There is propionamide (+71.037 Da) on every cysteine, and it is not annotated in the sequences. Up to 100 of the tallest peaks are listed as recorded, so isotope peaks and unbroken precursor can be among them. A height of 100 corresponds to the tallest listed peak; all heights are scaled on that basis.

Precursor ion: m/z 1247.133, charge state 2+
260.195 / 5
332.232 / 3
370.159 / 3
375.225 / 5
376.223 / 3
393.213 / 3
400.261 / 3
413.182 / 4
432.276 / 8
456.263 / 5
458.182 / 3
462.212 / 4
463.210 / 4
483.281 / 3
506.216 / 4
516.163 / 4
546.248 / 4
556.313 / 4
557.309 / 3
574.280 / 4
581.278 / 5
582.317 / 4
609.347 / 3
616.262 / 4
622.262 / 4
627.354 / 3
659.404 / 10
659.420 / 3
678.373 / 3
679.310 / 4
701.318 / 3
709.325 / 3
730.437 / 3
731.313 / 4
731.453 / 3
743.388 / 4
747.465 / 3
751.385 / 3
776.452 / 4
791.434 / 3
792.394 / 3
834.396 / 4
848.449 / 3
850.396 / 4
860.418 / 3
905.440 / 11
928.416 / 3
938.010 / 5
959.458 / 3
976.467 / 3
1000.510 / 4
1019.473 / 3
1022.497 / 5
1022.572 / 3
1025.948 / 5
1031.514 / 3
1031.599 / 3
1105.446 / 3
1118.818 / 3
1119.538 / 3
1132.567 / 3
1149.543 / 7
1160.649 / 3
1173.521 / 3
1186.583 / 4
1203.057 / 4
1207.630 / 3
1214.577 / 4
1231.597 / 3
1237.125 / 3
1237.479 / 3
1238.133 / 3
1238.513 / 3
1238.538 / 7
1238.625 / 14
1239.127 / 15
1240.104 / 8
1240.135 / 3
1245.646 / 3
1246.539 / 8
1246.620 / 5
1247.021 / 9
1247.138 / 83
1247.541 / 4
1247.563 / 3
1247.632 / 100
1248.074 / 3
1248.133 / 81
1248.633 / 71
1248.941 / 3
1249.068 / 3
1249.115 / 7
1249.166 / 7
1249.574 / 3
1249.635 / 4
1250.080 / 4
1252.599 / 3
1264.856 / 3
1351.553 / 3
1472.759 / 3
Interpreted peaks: y2+ 260.20, y3+ 375.23, b6+ 556.31, b7+ 627.35, b9+ 905.44, b10-H2O+ 1000.51, b11+ 1132.57, y9+ 1149.54, y10-NH3+ 1231.60, prec-H2O++ 1238.13, prec-NH3++ 1238.63, prec-NH3++ iso1 1239.13, prec++ 1247.14, prec++ iso1 1247.63, prec++ iso2 1248.13, prec++ iso3 1248.63
Suggested sequence: AGVLSQADYLNLVQCETLEDLK - 0.90
Modifications: only the fixed ones
Theoretical neutral mass: 2492.2469 Da
Share of listed intensity explained: 56%
Backbone bonds with an ion: 7 of 21
Protein: V-type proton ATPase subunit d 1 (ATP6V0D1, P61421)
Protein positions: 25-46
Taxon: Homo sapiens
Observed mass: 2492.251 Da
Order taken from the database: A1-Q6, D8-Y9, L10-N11, L12-V13, Q14-E19, L21-K22

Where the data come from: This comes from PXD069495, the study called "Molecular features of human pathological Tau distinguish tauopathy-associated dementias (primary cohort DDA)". Sample organism: Homo sapiens. Experimental condition: material: cerebral cortex; clinical group: Alzheimer disease; extract: sarkosyl-insoluble fraction. The proteins had been digested by trypsin. Tandem mass spectra were obtained on timsTOF Pro.